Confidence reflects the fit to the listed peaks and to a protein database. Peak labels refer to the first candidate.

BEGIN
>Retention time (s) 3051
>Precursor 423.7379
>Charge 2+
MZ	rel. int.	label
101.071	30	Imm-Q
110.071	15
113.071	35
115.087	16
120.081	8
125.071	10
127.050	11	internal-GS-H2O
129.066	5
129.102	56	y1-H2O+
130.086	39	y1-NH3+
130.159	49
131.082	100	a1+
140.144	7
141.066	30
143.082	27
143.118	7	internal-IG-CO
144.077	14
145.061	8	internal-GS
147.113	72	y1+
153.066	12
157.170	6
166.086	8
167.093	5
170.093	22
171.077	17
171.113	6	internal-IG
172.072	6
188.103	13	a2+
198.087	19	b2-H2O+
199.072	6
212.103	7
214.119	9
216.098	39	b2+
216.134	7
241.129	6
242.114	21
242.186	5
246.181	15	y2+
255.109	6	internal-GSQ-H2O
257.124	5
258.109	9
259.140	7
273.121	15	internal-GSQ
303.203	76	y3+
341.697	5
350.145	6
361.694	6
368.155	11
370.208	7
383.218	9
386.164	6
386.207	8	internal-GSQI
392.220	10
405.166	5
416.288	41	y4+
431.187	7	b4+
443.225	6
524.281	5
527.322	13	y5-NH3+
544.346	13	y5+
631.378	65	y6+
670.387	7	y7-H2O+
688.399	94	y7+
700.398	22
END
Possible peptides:
* (cam)-TGSQIGVK, probable, 85%
Molecular formula: C35H63N11O13
Calculated monoisotopic mass: 845.4607 Da
Bond coverage: 7 of 7
Species: Homo sapiens
Neutral mass: 845.461 Da

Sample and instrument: Derived from Homo sapiens. Sample details: material: skin stratum corneum (tape strip); clinical group: normal skin. The proteins underwent trypsin digestion. Spectra were acquired by HCD fragmentation; the instrument was Q Exactive.